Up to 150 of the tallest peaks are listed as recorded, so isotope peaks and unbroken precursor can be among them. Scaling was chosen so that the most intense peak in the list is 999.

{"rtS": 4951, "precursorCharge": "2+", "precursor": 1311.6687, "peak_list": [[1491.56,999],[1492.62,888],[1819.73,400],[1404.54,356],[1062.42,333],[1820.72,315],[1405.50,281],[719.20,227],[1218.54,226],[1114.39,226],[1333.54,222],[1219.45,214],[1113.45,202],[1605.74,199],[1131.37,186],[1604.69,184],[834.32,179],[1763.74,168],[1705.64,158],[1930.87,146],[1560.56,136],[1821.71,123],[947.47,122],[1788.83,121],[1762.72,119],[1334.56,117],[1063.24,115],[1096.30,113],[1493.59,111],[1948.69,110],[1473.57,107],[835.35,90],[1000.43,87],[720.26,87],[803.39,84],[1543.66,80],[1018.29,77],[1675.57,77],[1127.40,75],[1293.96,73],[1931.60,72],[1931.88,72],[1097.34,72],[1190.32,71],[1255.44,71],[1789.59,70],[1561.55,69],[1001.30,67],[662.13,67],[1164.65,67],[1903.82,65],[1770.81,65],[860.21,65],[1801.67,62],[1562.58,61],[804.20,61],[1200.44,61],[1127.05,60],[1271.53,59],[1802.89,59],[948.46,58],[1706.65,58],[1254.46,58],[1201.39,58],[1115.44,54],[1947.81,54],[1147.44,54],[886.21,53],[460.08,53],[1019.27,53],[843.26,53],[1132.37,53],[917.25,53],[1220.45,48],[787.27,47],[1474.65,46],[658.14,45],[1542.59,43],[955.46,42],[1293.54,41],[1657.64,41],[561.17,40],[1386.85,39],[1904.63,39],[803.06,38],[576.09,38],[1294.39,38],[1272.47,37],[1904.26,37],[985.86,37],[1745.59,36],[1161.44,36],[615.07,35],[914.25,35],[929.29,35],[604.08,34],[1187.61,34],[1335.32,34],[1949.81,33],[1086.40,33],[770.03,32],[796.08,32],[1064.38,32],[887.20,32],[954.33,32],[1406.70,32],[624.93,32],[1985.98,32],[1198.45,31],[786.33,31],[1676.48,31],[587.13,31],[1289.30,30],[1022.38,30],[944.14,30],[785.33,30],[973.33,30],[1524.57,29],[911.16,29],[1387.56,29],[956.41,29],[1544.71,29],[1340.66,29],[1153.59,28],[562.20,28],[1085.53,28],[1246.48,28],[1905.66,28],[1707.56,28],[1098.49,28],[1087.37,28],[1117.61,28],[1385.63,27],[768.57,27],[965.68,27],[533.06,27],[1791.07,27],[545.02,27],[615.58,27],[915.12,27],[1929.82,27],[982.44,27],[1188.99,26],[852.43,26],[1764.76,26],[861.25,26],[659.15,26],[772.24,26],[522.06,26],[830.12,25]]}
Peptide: INAAYAAQGGTISADGVDIDGTTVTLK, 99%
Modifications: none; Chemical formula: C112H184N30O42; Monoisotopic mass: 2621.3184 Da; Explained intensity: 68%; Bond coverage: 18 of 26
Interpreted peaks:
y15	1491.56
y15+i	1492.62
y19	1819.73
y14	1404.54
y10	1062.42
y19+i	1820.72
y14+i	1405.50
y7	719.20
y12 or b13	1218.54
b12-NH3	1114.39
y13	1333.54
b12-H2O	1113.45
y16+i	1605.74
b12	1131.37
y16	1604.69
y8	834.32
y17	1705.64
y20-NH3	1930.87
b17	1560.56
y9	947.47
b19	1788.83
y18	1762.72
y13+i	1334.56
y10+i	1063.24
y15-H2O	1473.57
y8+i	835.35
b11-H2O	1000.43
y7+i	720.26
b8	803.39
b17-NH3	1543.66
b11	1018.29
b18	1675.57
b17+i	1561.55
y6	662.13
b20	1903.82
b19-H2O	1770.81
b9	860.21
b14-H2O	1271.53
y9+i	948.46
y17+i	1706.65
b12-NH3+i	1115.44
y20	1947.81
y4	460.08
b11+i	1019.27
b9-NH3	843.26
b12+i	1132.37
b10	917.25
b7-NH3	658.14
b17-H2O	1542.59
b18-H2O	1657.64
y5	561.17
a6	576.09
y11	1161.44
b6	604.08
b8-NH3	786.33
b18+i	1676.48
b6-NH3	587.13
b8-H2O	785.33
b17-NH3+i	1544.71
b5	533.06
y20-H2O	1929.82
b9+i	861.25

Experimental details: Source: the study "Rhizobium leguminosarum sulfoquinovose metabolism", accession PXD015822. Species: Rhizobium cf. leguminosarum. Sample details: material: whole cell lysate; treatment: sulfoquinovose. Digested with trypsin. Setup: LTQ Orbitrap Elite, CID. Low-resolution MS/MS; allow 0.5 m/z on fragment masses.